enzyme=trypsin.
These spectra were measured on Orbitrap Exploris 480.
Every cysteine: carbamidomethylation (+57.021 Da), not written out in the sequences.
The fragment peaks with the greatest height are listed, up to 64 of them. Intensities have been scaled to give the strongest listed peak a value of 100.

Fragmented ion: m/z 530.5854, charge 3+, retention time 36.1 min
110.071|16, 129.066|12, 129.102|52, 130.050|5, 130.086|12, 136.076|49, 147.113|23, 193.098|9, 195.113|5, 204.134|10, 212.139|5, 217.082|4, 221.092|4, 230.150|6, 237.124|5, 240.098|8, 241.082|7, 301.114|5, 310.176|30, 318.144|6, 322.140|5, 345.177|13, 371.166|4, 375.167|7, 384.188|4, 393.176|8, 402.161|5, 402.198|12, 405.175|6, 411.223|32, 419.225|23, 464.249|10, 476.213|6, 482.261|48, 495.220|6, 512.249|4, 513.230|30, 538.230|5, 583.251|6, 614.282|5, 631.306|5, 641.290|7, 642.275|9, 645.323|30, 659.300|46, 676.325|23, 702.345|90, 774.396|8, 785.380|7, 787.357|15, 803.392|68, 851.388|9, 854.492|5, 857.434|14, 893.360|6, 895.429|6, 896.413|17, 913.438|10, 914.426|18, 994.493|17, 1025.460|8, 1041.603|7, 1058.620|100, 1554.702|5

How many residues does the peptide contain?
The peptide is 14 residues long.

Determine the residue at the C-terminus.
Residue: lysine (K).

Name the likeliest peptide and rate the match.
KTDGQEQTGYATYK
How sure: 0.99

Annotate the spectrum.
{"147.113": "y1", "310.176": "y2", "411.223": "y3", "482.261": "y4", "645.323": "y5", "702.345": "y6", "803.392": "y7", "230.150": "b2", "345.177": "b3", "402.198": "b4", "659.300": "b6", "787.357": "b7", "129.102": "y1-H2O", "130.086": "y1-NH3", "464.249": "y4-H2O", "785.380": "y7-H2O", "913.438": "y8-H2O", "914.426": "y8-NH3", "614.282": "y11-H2O 2+", "212.139": "b2-H2O", "384.188": "b4-H2O", "512.249": "b5-H2O", "513.230": "b5-NH3", "641.290": "b6-H2O", "642.275": "b6-NH3", "631.306": "a6", "193.098": "GY-CO internal", "217.082": "TD internal", "221.092": "GY internal", "301.114": "DGQ internal", "322.140": "TGY internal", "393.176": "TGYA internal", "402.161": "TDGQ internal", "136.076": "Y immonium"}

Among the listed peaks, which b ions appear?
b2, b3, b4, b6 and b7.

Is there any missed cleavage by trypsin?
n = 1; after K1.

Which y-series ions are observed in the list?
y1, y2, y3, y4, y5, y6 and y7.